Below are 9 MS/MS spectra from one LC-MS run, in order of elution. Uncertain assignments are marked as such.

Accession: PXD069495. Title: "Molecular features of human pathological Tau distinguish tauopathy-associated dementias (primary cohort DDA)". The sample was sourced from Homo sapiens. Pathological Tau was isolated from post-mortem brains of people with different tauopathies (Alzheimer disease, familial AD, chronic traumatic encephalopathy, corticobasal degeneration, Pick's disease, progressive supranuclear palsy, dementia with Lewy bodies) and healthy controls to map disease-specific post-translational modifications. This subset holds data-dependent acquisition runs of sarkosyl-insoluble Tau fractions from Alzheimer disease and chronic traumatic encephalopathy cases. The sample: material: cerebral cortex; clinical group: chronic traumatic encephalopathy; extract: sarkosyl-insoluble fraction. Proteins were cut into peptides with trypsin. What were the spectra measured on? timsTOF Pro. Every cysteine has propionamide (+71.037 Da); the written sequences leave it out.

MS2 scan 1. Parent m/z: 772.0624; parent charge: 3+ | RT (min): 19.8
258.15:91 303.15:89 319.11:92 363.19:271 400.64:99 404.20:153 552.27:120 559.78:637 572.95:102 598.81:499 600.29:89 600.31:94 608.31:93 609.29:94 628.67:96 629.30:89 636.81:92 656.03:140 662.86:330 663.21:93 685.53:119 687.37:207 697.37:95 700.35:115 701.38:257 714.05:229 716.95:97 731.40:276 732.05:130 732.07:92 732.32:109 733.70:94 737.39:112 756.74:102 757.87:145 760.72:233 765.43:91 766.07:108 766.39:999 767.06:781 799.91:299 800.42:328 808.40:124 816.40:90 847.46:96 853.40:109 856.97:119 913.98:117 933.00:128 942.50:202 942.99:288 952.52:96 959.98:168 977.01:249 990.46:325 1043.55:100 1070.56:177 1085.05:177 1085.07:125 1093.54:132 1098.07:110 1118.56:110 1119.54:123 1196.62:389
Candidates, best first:
#1 CGSLGNIHHKPGGGQVE[-18.0106]VKSEK: 0.50
#2 CGSLGNIHHKPGGGQVEVKS[-18.0106]EK: 0.10
#3 CGSLGNIHHKPGGGQVEVKSE[-18.0106]K: 0.10
The doubt is over which residue is modified.
What each peak is (best match): 766.39 is parent-NH3+++, 559.78 is b10++, 598.81 is y12++, 1196.62 is y12+, 662.86 is y13++, 990.46 is b9+, 799.91 is y15++, 731.40 is y14++, 363.19 is y3+, 701.38 is y6+, 714.05 is y21+++, 1070.56 is y21++, 757.87 is b15++, 933.00 is y18-H2O++, 1118.56 is b10+, 853.40 is b8+, 766.07 is parent-H2O+++, 847.46 is y16-H2O++, 608.31 is b11++, 319.11 is b3+, 636.81 is b12++, 258.15 is y2-H2O+

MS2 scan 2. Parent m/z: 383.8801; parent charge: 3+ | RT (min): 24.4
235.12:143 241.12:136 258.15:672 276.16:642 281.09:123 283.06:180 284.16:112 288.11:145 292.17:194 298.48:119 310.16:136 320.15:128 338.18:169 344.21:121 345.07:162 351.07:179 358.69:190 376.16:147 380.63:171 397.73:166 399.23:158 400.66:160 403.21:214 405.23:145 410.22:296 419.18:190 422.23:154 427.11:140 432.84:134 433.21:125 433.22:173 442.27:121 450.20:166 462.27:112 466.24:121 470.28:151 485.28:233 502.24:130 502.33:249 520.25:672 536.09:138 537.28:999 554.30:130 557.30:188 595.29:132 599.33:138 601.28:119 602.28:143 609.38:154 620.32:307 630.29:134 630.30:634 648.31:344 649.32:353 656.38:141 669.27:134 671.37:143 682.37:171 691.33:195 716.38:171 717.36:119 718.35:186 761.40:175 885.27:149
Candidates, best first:
#1 [-18.0106]-EAIHSQLLEK: 0.40
What each peak is: 520.25 is b5+, 276.16 is y2+, 630.30 is b6-H2O+, 648.31 is b6+, 620.32 is a6+, 502.33 is y4+, 761.40 is b7+, 433.22 is b4+, 405.23 is a4+, 502.24 is b5-H2O+, 442.27 is internal SQLL

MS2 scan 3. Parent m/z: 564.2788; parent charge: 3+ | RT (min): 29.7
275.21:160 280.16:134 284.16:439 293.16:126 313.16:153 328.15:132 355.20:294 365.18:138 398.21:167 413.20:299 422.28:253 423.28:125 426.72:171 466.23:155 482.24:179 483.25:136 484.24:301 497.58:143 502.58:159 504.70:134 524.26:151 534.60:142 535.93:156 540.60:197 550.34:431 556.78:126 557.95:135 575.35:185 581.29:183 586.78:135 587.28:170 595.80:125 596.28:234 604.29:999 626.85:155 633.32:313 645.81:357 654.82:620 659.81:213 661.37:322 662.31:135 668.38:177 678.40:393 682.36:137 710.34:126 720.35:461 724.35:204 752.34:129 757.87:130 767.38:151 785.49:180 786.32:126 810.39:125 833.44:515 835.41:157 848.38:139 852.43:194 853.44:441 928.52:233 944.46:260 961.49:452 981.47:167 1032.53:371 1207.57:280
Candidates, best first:
#1 ADT[-18.0106]LTPEECQQFKK: 0.50
#2 AD[-18.0106]TLTPEECQQFKK: 0.35
#3 ADTLT[-18.0106]PEECQQFKK: 0.05
The doubt is over which residue is modified.
What each peak is (best match): 604.29 is y9++, 654.82 is y10++, 550.34 is y4+, 678.40 is y5+, 645.81 is y10-H2O++, 661.37 is y5-NH3+, 484.24 is b5+, 413.20 is internal DT[-18.0106]LT, 1207.57 is y9+, 422.28 is y3+, 540.60 is y13+++, 852.43 is y6+, 581.29 is b6+, 482.24 is y7-H2O++, 426.72 is y6++, 981.47 is y7+, 275.21 is y2+, 835.41 is y6-NH3+, 466.23 is b5-H2O+, 365.18 is b4-H2O+, 328.15 is internal TPE, 710.34 is b7+, 810.39 is y13++

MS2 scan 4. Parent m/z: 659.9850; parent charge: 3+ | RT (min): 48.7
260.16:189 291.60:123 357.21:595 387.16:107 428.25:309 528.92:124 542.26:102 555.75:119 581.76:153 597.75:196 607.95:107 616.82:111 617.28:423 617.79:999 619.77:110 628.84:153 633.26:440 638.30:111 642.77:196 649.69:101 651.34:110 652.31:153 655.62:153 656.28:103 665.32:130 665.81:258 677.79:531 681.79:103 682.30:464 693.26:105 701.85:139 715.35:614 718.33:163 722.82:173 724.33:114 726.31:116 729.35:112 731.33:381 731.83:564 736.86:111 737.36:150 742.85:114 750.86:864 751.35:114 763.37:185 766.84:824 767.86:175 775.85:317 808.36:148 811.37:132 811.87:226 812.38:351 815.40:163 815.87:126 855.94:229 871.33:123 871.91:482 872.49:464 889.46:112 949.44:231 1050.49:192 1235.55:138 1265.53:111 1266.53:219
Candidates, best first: unidentified

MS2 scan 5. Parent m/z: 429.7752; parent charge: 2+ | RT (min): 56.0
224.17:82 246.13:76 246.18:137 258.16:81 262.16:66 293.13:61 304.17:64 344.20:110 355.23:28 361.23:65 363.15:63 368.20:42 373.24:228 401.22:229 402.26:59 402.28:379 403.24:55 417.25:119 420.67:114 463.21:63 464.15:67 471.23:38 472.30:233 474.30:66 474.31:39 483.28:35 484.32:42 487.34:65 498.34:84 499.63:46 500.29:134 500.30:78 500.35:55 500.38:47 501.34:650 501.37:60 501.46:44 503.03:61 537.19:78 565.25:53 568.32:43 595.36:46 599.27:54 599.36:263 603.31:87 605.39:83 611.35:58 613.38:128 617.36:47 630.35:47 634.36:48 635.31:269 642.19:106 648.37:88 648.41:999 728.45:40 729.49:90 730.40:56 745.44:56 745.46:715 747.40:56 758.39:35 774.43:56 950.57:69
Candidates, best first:
#1 IPFVGVVK: 0.98
Modified residues: none
What each peak is: 648.41 is y6+, 745.46 is y7+, 501.34 is y5+, 402.28 is y4+, 373.24 is y7++, 246.18 is y2+, 500.29 is internal PFVGV, 613.38 is b6+, 344.20 is internal PFV, 403.24 is internal FVGV, 595.36 is b6-H2O+, 484.32 is y5-NH3+, 355.23 is internal VGVV

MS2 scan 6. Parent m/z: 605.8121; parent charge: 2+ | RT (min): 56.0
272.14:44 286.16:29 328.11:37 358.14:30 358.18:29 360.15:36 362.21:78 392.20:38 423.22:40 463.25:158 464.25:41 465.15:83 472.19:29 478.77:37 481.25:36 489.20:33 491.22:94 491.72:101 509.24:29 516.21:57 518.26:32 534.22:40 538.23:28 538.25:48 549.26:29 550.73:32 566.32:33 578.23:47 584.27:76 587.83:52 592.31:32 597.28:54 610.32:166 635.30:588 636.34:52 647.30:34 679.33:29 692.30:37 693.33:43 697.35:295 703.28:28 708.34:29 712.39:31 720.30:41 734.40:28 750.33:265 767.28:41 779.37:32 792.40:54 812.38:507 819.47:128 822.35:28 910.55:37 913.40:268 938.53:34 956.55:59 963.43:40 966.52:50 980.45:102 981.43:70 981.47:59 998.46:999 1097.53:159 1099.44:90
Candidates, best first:
#1 IVWDSFTTNK: 0.99
Modified residues: none
What each peak is: 998.46 is y8+, 812.38 is y7+, 697.35 is y6+, 610.32 is y5+, 1097.53 is y9+, 463.25 is y4+, 980.45 is y8-H2O+, 491.72 is y8-NH3++ 13C, 491.22 is y8-NH3++, 362.21 is y3+, 981.43 is y8-NH3+, 592.31 is y5-H2O+, 286.16 is internal VW, 549.26 is y9++, 679.33 is y6-H2O+

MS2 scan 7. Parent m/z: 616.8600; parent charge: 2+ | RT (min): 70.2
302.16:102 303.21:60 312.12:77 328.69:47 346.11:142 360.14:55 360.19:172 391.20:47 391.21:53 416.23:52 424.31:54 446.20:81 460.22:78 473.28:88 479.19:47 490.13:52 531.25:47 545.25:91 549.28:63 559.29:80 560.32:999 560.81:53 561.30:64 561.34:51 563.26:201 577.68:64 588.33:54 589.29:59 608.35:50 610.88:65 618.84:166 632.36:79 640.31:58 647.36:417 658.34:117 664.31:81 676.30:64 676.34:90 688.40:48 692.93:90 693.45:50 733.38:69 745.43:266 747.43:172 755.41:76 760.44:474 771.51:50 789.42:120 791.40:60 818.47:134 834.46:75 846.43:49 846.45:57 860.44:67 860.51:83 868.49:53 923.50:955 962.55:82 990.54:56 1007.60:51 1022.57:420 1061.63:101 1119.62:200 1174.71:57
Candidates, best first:
#1 LPVYLNCVLK: 0.99
Modified residues: only the fixed ones
What each peak is: 560.32 is y9++, 923.50 is y7+, 760.44 is y6+, 1022.57 is y8+, 647.36 is y5+, 1119.62 is y9+, 360.19 is internal PVY, 473.28 is b4+, 608.35 is parent-NH3++, 391.20 is internal YLN

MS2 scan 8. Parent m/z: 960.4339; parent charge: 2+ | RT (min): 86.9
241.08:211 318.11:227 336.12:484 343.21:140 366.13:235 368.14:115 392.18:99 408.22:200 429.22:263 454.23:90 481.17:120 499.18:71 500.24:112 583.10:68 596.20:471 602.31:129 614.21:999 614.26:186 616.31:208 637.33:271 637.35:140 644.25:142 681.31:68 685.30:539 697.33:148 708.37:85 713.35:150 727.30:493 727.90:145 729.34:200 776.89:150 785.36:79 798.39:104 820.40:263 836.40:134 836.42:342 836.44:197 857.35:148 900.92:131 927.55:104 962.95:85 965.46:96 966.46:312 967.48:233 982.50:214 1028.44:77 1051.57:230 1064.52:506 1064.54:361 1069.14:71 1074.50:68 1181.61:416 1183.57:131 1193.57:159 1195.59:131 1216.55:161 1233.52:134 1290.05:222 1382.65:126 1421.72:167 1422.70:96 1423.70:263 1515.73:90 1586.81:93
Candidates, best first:
#1 [+27.9949]-GYSYDLEVEQAYDLAR: 0.90
Modified residues: formylation on the N-terminus
What each peak is: 614.21 is b5+, 727.30 is b6+, 336.12 is b3+, 596.20 is b5-H2O+, 1064.54 is y9+, 836.42 is y7+, 637.33 is y5+, 366.13 is internal SYD, 318.11 is b3-H2O+, 1421.72 is y12+, 1193.57 is y10+, 836.40 is y14++, 481.17 is b4-H2O+, 392.18 is internal YDL, 965.46 is y8+, 708.37 is y6+, 499.18 is b4+

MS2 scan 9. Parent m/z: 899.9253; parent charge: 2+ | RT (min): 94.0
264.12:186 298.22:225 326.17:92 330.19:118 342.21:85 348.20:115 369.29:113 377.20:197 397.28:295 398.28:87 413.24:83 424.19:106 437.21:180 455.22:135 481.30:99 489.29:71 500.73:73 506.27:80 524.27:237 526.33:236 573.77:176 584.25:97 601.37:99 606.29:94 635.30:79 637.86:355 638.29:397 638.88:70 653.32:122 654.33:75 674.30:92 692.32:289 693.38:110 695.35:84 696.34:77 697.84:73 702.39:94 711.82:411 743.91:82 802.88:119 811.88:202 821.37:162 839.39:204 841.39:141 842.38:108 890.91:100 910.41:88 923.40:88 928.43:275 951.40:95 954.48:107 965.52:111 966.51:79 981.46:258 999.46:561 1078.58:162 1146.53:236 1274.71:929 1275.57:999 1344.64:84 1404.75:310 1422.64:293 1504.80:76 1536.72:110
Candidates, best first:
#1 [-18.0106]-ELTEEKESAFEFLSSA: 0.50
What each peak is: 1275.57 is b11+, 999.46 is b9+, 711.82 is b12++, 638.29 is b11++, 1422.64 is b12+, 928.43 is b8+, 981.46 is b9-H2O+, 524.27 is y5+, 1146.53 is b10+, 811.88 is b14++, 377.20 is y4+, 264.12 is y3+, 437.21 is b4-H2O+, 573.77 is b10++, 841.39 is b7+, 455.22 is b4+, 653.32 is y6+, 802.88 is b14-H2O++, 424.19 is internal FEF, 890.91 is parent-H2O++, 584.25 is b5+, 326.17 is b3+, 910.41 is b8-H2O+, 1344.64 is y12+, 506.27 is y5-H2O+, 635.30 is y6-H2O+